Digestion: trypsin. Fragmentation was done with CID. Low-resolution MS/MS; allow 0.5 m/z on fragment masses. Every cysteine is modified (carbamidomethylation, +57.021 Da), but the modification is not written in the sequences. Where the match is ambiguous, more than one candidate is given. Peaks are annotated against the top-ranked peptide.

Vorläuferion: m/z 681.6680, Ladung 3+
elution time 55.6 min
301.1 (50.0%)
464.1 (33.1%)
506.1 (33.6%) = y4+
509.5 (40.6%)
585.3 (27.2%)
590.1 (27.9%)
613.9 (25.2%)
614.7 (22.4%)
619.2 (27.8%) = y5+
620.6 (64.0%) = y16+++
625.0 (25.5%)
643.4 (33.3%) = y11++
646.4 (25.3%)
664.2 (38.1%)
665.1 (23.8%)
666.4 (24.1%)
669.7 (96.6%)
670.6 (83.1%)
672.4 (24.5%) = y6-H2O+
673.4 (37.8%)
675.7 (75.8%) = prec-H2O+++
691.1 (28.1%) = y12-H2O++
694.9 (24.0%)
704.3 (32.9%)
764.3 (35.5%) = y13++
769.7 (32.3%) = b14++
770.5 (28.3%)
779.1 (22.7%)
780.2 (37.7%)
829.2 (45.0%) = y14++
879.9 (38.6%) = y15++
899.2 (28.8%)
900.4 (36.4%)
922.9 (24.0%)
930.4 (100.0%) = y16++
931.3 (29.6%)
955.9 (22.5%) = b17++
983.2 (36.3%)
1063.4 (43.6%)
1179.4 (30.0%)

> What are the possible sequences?
ALTTEEIDEHLTAISERD
Confidence: very strong

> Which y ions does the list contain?
y4, y5, y11, y13, y14, y15 and y16.